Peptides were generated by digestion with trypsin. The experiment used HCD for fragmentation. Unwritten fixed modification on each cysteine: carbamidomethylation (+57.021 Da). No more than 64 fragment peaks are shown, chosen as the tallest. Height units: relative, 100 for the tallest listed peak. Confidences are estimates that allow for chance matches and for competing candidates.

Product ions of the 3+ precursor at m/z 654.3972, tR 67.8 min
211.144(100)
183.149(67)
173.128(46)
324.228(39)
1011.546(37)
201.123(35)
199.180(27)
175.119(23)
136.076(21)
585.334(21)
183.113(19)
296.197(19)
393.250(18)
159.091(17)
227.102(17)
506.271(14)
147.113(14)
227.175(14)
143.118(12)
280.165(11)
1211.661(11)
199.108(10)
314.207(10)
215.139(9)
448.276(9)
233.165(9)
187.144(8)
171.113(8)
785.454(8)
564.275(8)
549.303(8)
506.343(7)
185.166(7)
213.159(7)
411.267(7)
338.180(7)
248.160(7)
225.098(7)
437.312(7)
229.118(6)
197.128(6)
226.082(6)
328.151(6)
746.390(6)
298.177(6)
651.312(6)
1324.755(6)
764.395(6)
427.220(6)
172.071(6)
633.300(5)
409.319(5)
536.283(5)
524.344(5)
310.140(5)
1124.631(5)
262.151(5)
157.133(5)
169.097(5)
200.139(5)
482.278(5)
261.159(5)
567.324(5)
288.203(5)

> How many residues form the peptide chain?
The peptide has 18 residues.

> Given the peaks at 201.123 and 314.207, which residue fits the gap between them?
Between the peaks lies a gap of 113.084, matching leucine or isoleucine (L/I), for which the residue mass is 113.084.

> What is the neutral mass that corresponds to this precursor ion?
1960.170 Da, found by subtracting 1.00728 from the m/z and multiplying the difference by 3.

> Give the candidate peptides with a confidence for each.
ISIPLILSLPETVHSLTK 99%

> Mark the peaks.
147.113 = y1, 173.128 = a2, 183.113 = b2-18, 201.123 = b2, 248.160 = y2, 280.165 = SIP-18 internal, 296.197 = b3-18, 298.177 = SIP internal, 310.140 = PET-18 internal, 314.207 = b3, 324.228 = IPL internal, 328.151 = PET internal, 338.180 = TVH internal, 393.250 = b4-18, 427.220 = SLPE internal, 437.312 = IPLI internal, 448.276 = y4, 506.271 = y9(2+), 524.344 = b5, 564.275 = PETVH internal, 567.324 = y5-18, 585.334 = y5, 651.312 = PETVHS internal, 785.454 = y7, 1011.546 = y9, 1124.631 = y10, 1211.661 = y11, 1324.755 = y12